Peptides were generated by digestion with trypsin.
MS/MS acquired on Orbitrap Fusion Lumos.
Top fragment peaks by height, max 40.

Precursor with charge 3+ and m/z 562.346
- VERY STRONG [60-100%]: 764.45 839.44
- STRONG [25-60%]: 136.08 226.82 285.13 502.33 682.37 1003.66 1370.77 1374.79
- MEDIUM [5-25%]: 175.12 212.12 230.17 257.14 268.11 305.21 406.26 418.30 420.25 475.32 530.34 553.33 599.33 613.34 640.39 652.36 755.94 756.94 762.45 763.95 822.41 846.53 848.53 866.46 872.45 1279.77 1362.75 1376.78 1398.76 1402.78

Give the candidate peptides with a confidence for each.
[+304.2071]-TFQ[+0.9840]PSVLK[+304.2071]R
Reliability: 98%
Not ruled out: n/a

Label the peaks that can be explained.
175.12 = y1, 305.21 = whole tag, 406.26 = b1, 502.33 = y6++, 553.33 = b2, 640.39 = y8++, 682.37 = b3, 866.46 = b5, 1003.66 = y6, 1279.77 = y8

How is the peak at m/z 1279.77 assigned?
The peak at m/z 1279.77 is assigned to y8, which represents the last 8 residues (FQPSVLKR), charge 1+.

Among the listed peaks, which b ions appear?
b1, b2, b3 and b5.